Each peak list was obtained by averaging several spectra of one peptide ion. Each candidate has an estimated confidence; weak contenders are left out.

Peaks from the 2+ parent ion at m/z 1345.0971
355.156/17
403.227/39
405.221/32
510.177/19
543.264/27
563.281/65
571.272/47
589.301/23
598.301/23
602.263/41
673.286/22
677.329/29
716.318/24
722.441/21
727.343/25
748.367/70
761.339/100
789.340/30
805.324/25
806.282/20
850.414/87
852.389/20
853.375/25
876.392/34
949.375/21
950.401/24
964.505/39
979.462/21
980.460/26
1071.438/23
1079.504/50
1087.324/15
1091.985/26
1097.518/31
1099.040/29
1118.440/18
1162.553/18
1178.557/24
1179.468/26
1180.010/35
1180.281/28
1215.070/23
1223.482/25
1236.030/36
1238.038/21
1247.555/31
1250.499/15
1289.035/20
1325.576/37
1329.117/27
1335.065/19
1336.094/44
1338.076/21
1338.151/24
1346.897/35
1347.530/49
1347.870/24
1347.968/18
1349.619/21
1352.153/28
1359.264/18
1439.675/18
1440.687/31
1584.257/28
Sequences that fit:
1. FALADAGDGMDDANFVTETANSAVMR | high
Modified residues: none; Formula: C112H173N31O42S2; Share of listed intensity explained: 37%; Bond coverage: 13 of 25; Order taken from the database: F1-A2, L3-A4, D5-A6, G7-D8, G9-M10, N14-F15, T17-T19, S22-A23, V24-R26
Identified fragments: b4 = 403.227, y3 = 405.221, y5 = 563.281, b6-H2O = 571.272, b6 = 589.301, y6 = 677.329, y7 = 748.367, b8 = 761.339, b10 = 949.375, y10 = 1079.504, y11 = 1178.557, b12 = 1179.468, y24 2+ = 1236.030, b13 = 1250.499, precursor-H2O 2+ = 1336.094, b14-NH3 = 1347.530, y13 = 1439.675, y13 isotope = 1440.687

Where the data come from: Sample species: Zea mays. Ions fragmented via CID.